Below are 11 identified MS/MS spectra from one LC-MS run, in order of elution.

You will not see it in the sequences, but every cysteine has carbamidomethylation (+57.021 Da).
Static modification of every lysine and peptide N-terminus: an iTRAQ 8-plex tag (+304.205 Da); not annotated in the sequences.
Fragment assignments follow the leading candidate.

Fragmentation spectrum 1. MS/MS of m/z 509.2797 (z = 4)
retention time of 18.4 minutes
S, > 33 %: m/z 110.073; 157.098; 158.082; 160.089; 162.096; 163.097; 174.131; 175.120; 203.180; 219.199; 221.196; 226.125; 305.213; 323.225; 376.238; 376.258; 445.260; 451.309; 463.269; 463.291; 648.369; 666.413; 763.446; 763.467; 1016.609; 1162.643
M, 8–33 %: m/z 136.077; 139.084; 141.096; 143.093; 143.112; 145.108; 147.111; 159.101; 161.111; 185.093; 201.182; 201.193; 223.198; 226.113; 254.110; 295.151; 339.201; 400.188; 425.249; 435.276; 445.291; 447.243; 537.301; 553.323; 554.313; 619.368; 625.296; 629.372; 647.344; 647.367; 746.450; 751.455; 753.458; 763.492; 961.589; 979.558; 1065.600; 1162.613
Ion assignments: 175.12 -> y1+, 553.32 -> y4+, 666.41 -> y5+, 763.47 -> y6+, 1065.60 -> y9+, 1162.64 -> y10+, 376.26 -> b1+, 463.29 -> b2+, 647.37 -> b4+, 295.15 -> y2-NH3+, 746.45 -> y6-NH3+, 629.37 -> b4-H2O+, 110.07 -> immonium H, 305.21 -> tag ion
First choice: ASPSPQPSSQPLQIHR
Confidence in the match: probable
Mods: only the fixed ones | Elemental formula: C81[13C]7H144N27[15N]O27 | Error: -3.1 ppm | Taxon: Felis catus | Measured neutral mass: 2033.090 Da | Residues the ladder does not order: P3-S4, P5-Q6, S8-Q10, Q13-H15

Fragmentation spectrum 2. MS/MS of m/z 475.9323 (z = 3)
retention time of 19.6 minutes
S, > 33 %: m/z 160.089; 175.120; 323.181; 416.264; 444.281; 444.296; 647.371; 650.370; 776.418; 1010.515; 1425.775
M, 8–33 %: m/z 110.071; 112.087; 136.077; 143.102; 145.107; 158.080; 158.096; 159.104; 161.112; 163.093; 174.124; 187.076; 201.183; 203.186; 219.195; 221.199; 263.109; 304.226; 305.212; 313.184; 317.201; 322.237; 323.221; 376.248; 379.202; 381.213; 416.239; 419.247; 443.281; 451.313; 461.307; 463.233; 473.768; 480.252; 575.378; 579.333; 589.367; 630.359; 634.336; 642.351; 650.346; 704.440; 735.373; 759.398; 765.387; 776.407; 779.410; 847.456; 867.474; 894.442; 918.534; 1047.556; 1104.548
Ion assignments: 175.12 -> y1+, 379.20 -> y3+, 480.25 -> y4+, 579.33 -> y5+, 650.37 -> y6+, 765.39 -> y7+, 894.44 -> y8+, 461.31 -> b1+, 776.42 -> b4+, 847.46 -> b5+, 473.77 -> b6++, 1047.56 -> b7+, 158.10 -> y1-NH3+, 463.23 -> y4-NH3+, 759.40 -> b4-NH3+, 1425.78 -> precursor+, 112.09 -> immonium R-NH3, 305.21 -> tag ion
First choice: RAEDAVTGFR
Confidence in the match: confident
Mods: only the fixed ones | Elemental formula: C54[13C]7H100N19[15N]O19 | Error: +5.0 ppm | Taxon: Felis catus | Measured neutral mass: 1424.775 Da | Residues the ladder does not order: G8-F9

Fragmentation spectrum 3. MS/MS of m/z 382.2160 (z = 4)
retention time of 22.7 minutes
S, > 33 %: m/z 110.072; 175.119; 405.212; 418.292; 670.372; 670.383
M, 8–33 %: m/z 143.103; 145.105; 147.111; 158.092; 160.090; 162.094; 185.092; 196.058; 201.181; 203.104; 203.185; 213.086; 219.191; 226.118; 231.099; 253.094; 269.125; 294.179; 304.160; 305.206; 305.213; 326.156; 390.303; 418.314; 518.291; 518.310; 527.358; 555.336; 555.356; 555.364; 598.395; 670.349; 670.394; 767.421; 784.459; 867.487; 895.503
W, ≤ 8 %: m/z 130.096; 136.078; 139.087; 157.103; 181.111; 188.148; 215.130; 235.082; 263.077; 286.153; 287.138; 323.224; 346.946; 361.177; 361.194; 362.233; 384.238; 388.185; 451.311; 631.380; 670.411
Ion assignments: 175.12 -> y1+, 304.16 -> y2+, 405.21 -> y3+, 518.29 -> y4+, 631.38 -> y5+, 418.29 -> b1+, 555.36 -> b2+, 670.38 -> b3+, 767.42 -> b4+, 895.50 -> b5+, 158.09 -> y1-NH3+, 286.15 -> y2-H2O+, 287.14 -> y2-NH3+, 388.19 -> y3-NH3+, 390.30 -> a1+, 527.36 -> a2+, 185.09 -> DP-CO internal, 203.10 -> TE-CO internal, 213.09 -> DP internal, 226.12 -> PQ internal, 231.10 -> TE internal, 253.09 -> HD internal, 110.07 -> immonium H, 305.21 -> tag ion
First choice: IHDPQLLTER
Confidence in the match: confident
Mods: only the fixed ones | Elemental formula: C60[13C]7H112N19[15N]O20 | Error: -14.3 ppm | Taxon: Felis catus | Measured neutral mass: 1524.835 Da | Residues the ladder does not order: none

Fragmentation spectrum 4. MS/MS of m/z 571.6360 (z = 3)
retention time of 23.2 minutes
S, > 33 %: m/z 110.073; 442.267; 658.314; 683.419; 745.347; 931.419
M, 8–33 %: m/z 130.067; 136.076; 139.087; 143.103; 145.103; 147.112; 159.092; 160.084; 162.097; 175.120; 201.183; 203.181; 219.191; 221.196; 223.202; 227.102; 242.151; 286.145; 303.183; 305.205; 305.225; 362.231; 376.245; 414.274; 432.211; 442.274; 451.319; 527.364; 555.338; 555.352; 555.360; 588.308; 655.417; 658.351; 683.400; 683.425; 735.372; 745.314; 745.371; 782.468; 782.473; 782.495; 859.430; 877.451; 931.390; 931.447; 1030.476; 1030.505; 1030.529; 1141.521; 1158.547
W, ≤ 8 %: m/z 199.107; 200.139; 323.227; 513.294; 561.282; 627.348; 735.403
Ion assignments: 175.12 -> y1+, 303.18 -> y2+, 658.31 -> y5+, 745.35 -> y6+, 931.42 -> y7+, 1030.51 -> y8+, 1158.55 -> y9+, 442.27 -> b1+, 555.35 -> b2+, 683.42 -> b3+, 782.47 -> b4+, 1141.52 -> y9-NH3+, 414.27 -> a1+, 527.36 -> a2+, 655.42 -> a3+, 199.11 -> PE-CO internal, 227.10 -> PE internal, 242.15 -> LQ internal, 110.07 -> immonium H, 159.09 -> immonium W
First choice: HLQVWSPEEQR
Confidence in the match: confident
Mods: only the fixed ones | Elemental formula: C69[13C]7H117N22[15N]O22 | Error: -5.1 ppm | Taxon: Felis catus | Measured neutral mass: 1711.886 Da | Residues the ladder does not order: P7-E9

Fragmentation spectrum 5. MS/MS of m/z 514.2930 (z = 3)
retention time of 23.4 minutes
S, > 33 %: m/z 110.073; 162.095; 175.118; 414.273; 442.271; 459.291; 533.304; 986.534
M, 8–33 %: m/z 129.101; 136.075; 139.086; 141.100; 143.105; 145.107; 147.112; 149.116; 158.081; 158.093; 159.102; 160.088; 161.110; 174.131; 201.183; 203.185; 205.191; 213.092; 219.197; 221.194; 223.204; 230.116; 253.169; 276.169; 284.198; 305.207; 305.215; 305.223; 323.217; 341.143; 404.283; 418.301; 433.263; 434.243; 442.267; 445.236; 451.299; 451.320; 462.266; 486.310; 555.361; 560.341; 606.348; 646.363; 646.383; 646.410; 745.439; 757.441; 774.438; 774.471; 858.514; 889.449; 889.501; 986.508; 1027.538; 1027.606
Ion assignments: 175.12 -> y1+, 276.17 -> y2+, 462.27 -> y4+, 533.30 -> y5+, 646.38 -> y6+, 774.44 -> y7+, 445.24 -> y8++, 986.53 -> y9+, 442.27 -> b1+, 555.36 -> b2+, 158.09 -> y1-NH3+, 414.27 -> a1+, 341.14 -> PDQ internal, 110.07 -> immonium H, 305.22 -> tag ion
First choice: HLPDQLASVTR
Confidence in the match: confident
Mods: only the fixed ones | Elemental formula: C60[13C]7H113N20[15N]O20 | Error: -6.8 ppm | Measured neutral mass: 1539.857 Da | Residues the ladder does not order: S8-V9

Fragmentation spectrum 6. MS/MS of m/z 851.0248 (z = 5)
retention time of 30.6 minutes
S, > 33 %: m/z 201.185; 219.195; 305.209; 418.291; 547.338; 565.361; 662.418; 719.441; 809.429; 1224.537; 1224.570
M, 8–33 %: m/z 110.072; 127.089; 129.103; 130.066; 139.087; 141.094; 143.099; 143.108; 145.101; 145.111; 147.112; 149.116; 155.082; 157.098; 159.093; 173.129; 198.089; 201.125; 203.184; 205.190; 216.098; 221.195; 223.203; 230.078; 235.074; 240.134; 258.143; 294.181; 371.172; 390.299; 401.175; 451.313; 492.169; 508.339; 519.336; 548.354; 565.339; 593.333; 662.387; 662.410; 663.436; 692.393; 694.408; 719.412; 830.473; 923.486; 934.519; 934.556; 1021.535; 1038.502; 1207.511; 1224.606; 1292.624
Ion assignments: 451.31 -> y1+, 508.34 -> y2+, 565.36 -> y3+, 662.41 -> y4+, 719.44 -> y5+, 934.52 -> y7+, 418.29 -> b1+, 547.34 -> b2+, 694.41 -> b3+, 809.43 -> b4+, 923.49 -> b5+, 1038.50 -> b6+, 1224.57 -> b8+, 830.47 -> y6-NH3+, 390.30 -> a1+, 519.34 -> a2+, 129.10 -> GV-CO internal, 155.08 -> GP internal, 157.10 -> GV internal, 173.13 -> VT-CO internal, 198.09 -> QS-H2O internal, 201.13 -> VT internal, 216.10 -> QS internal, 230.08 -> DN internal, 240.13 -> GVT-H2O internal, 258.14 -> GVT internal, 401.18 -> QSQG internal, 492.17 -> FDND internal, 159.09 -> immonium W
First choice: IEFDNDADPSSESKEDQWMGVTVQSQGPGGK
Confidence in the match: probable
Mods: only the fixed ones | Elemental formula: C161[13C]21H284N47[15N]3O64S | Error: +0.8 ppm | Taxon: Felis catus | Measured neutral mass: 4250.088 Da | Residues the ladder does not order: A7-D8, P9-Q24, S25-Q26

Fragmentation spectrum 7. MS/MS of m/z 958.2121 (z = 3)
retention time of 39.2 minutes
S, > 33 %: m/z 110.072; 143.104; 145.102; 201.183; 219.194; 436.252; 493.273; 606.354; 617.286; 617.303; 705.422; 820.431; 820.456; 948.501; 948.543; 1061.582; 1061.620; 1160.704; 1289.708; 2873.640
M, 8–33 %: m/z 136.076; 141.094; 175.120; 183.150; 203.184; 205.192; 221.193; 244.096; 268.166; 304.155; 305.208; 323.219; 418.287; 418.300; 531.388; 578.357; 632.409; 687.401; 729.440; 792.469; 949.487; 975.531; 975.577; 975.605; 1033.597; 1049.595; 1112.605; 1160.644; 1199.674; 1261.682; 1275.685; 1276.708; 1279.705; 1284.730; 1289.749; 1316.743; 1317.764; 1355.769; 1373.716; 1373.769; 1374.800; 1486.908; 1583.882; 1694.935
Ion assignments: 175.12 -> y1+, 617.29 -> y5+, 1049.60 -> y6+, 1316.74 -> y9+, 1373.77 -> y10+, 687.40 -> y10++, 1583.88 -> y12+, 792.47 -> y12++, 436.25 -> b1+, 493.27 -> b2+, 606.35 -> b3+, 705.42 -> b4+, 820.46 -> b5+, 948.50 -> b6+, 1061.58 -> b7+, 1160.64 -> b8+, 1289.71 -> b9+, 1355.77 -> y10-H2O+, 1694.94 -> y13-H2O+, 1276.71 -> b19-NH3++, 578.36 -> a3+, 1033.60 -> a7+, 268.17 -> PLG internal
First choice: MGLVDQLVEPLGPGLKPSEER
Confidence in the match: confident
Mods: only the fixed ones | Elemental formula: C113[13C]14H214N32[15N]2O38S | Error: +5.4 ppm | Taxon: Felis catus | Measured neutral mass: 2871.614 Da | Residues the ladder does not order: P10-L11, P13-L15, P17-E20

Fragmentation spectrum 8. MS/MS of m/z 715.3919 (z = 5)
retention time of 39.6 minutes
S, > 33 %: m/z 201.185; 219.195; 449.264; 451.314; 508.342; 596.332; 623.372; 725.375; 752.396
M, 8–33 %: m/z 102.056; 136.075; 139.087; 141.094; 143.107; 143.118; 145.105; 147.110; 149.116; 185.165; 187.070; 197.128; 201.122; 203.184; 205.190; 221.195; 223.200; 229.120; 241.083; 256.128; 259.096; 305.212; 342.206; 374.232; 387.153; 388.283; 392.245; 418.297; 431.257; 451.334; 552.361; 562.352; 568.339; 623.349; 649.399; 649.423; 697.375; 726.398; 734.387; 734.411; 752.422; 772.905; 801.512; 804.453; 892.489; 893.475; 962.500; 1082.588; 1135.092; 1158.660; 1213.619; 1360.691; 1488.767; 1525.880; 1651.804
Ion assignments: 451.31 -> y1+, 508.34 -> y2+, 392.25 -> b1+, 449.26 -> b2+, 596.33 -> b3+, 725.38 -> b4+, 893.48 -> b6+, 1525.88 -> b9+, 892.49 -> b11++, 1135.09 -> b16++, 734.39 -> y4-NH3+, 431.26 -> b2-H2O+, 962.50 -> b7-H2O+, 568.34 -> a3+, 256.13 -> PAS internal, 387.15 -> GEEA internal, 801.51 -> PASLK internal, 102.06 -> immonium E, 305.21 -> tag ion
First choice: SGFEPASLKEEVGEEAIVELVENGK
Confidence in the match: probable
Mods: only the fixed ones | Elemental formula: C137[13C]21H258N37[15N]3O52 | Error: -4.4 ppm | Taxon: Felis catus | Measured neutral mass: 3571.923 Da | Residues the ladder does not order: P5-A6, S7-K9, V12-A16, I17-N23

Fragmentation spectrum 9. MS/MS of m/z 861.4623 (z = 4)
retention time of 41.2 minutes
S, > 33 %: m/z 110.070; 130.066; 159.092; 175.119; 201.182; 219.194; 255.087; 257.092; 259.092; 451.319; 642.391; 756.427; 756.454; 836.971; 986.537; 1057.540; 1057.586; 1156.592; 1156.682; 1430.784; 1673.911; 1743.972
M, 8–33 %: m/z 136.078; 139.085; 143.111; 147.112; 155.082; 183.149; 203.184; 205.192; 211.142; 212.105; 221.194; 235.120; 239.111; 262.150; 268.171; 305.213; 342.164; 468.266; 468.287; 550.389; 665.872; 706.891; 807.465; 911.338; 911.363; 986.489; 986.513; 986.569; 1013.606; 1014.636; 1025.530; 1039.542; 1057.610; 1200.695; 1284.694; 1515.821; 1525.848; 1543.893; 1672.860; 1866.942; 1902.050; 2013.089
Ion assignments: 175.12 -> y1+, 262.15 -> y2+, 642.39 -> y6+, 756.43 -> y7+, 986.54 -> y9+, 1284.69 -> y12+, 706.89 -> y13++, 1057.54 -> y19++, 1014.64 -> b3+, 1200.70 -> b4+, 1430.78 -> b6+, 1543.89 -> b7+, 836.97 -> b8++, 1743.97 -> b9+, 1039.54 -> y10-H2O+, 1525.85 -> b7-H2O+, 2013.09 -> b11-H2O+, 136.08 -> immonium Y, 159.09 -> immonium W, 305.21 -> tag ion
First choice: YNKWETIEAWTQQVATENPGLISR
Confidence in the match: confident
Mods: only the fixed ones | Elemental formula: C141[13C]14H240N40[15N]2O46 | Error: +1.7 ppm | Taxon: Felis catus | Measured neutral mass: 3441.820 Da | Residues the ladder does not order: Y1-K3, W10-T11, Q13-A15, T16-E17, P19-I22

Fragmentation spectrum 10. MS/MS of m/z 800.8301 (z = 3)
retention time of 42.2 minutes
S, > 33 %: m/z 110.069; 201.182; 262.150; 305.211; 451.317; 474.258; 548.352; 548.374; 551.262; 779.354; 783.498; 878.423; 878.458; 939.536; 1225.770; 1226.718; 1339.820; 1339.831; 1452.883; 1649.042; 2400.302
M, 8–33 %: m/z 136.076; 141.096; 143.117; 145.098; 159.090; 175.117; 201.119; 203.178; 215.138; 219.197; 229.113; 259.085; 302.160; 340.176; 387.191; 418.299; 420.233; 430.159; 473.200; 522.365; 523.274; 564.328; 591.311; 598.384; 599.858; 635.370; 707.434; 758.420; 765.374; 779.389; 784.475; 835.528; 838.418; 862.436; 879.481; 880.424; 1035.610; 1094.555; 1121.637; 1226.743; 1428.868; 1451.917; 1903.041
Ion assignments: 451.32 -> y1+, 548.37 -> y2+, 835.53 -> y5+, 420.23 -> b1+, 1226.74 -> b8+, 1339.82 -> b9+, 1452.88 -> b10+, 783.50 -> b11++, 1649.04 -> b12-H2O+, 305.21 -> tag ion
First choice: DLLRPDLVLLLTVSPK
Confidence in the match: probable
Mods: only the fixed ones | Elemental formula: C97[13C]14H194N26[15N]2O29 | Error: -12.2 ppm | Taxon: Felis catus | Measured neutral mass: 2399.468 Da | Residues the ladder does not order: L2-V8, T12-S14

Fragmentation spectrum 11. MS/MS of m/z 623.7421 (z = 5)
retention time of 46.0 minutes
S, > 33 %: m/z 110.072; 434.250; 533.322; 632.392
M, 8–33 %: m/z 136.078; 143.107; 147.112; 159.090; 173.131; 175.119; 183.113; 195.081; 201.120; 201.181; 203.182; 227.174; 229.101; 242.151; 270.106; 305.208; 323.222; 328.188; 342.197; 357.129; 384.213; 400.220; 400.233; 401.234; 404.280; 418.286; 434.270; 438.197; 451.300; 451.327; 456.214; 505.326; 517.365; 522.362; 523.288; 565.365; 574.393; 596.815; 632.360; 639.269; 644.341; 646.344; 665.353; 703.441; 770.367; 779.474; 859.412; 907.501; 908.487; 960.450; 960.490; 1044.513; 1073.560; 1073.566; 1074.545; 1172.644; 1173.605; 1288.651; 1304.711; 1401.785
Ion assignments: 175.12 -> y1+, 400.23 -> y3+, 665.35 -> y5+, 859.41 -> y7+, 960.49 -> y8+, 1073.56 -> y9+, 1172.64 -> y10+, 644.34 -> y11++, 434.25 -> b1+, 533.32 -> b2+, 632.39 -> b3+, 1288.65 -> b10+, 505.33 -> a2+, 328.19 -> LDV internal, 110.07 -> immonium H
First choice: EVVPGDSVNSLLSILDVITGHQHPQR
Confidence in the match: probable
Mods: only the fixed ones | Elemental formula: C129[13C]7H224N39[15N]O43 | Error: -1.1 ppm | Taxon: Felis catus | Measured neutral mass: 3113.674 Da | Residues the ladder does not order: P4-S10, L11-L15, G20-H21, Q22-H23, P24-Q25

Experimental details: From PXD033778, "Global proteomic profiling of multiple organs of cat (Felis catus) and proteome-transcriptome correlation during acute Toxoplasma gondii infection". Sample from Felis catus. Sample details: time: 7 days post-infection. Digestion was done with trypsin. Instrument for these spectra: TripleTOF 5600.